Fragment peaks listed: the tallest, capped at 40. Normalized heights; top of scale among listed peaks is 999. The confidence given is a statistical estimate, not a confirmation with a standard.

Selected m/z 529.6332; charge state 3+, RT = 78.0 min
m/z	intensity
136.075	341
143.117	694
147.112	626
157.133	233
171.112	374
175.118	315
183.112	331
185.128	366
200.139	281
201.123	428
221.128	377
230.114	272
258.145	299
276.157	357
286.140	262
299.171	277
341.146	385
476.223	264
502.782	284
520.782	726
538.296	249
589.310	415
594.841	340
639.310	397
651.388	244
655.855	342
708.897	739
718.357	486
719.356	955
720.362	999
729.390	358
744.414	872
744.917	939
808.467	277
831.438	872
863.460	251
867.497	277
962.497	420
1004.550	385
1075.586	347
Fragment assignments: 143.117 = a2 | 147.112 = y1 | 157.133 = internal-LA-CO | 171.112 = b2 | 185.128 = internal-LA | 258.145 = a3 | 276.157 = y2 | 286.140 = b3 | 502.782 = y8++ | 538.296 = y9++ | 594.841 = y10++ | 651.388 = y11++ | 708.897 = y12++ | 744.414 = y13++ | 744.917 = y13++ isotope | 831.438 = b8-H2O | 867.497 = y7 | 1004.550 = y8 | 1075.586 = y9
Match: VADILAHEIHVLEK [0.99]
Modifications: none
Calculated monoisotopic mass: 1585.8828 Da
Bonds covered: 9 of 13
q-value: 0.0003
Protein: Serum paraoxonase/arylesterase 2 (PON2, Q15165)
Specificity: one end was not made by the enzyme
Order not shown by the fragments: E8-L12

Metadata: Species: Homo sapiens. Sample conditions: material: retinal pigment epithelium, organelle-enriched fraction; clinical group: early AMD (Minnesota Grading System stage 2). The digest was prepared with trypsin. Instrument | Orbitrap Fusion Lumos.